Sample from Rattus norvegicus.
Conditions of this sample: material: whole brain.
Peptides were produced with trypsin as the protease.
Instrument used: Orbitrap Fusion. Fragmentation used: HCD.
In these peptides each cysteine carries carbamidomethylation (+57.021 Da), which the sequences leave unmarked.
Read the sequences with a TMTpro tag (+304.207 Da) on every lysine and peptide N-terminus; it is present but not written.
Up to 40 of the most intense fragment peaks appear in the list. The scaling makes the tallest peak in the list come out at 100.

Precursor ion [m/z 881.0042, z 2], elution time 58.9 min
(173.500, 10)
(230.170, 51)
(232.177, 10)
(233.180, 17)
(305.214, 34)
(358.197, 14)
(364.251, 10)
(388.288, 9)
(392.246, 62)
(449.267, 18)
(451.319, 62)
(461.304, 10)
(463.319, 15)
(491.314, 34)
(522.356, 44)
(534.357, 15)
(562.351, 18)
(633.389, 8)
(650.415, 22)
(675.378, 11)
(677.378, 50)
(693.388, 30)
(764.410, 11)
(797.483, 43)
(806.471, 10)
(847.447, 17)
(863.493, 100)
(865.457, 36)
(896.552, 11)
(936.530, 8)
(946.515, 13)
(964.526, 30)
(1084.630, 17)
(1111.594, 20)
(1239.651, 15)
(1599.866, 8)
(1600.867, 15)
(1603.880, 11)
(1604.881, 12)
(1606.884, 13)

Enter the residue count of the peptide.
Number of residues: 11.

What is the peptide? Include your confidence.
SGIDSTVFQAK (99%)

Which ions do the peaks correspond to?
{"305.214": "intact tag", "364.251": "a1", "392.246": "b1", "449.267": "b2", "451.319": "y1", "522.356": "y2", "534.357": "a3", "562.351": "b3", "633.389": "y3-NH3", "650.415": "y3", "677.378": "b4", "764.410": "b5", "797.483": "y4", "847.447": "b6-H2O", "865.457": "b6", "896.552": "y5", "936.530": "a7", "946.515": "b7-H2O", "964.526": "b7", "1084.630": "y7", "1111.594": "b8", "1239.651": "b9"}

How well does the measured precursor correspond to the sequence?
Referenced to the computed m/z of 881.0055, the error is -1.5 ppm.

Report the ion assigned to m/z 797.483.
m/z 797.483 is identified as y4, representing the last 4 residues (FQAK), charge 1+.

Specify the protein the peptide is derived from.
Nuclear pore complex protein Nup153 (Nup153, P49791), residues 344 to 354.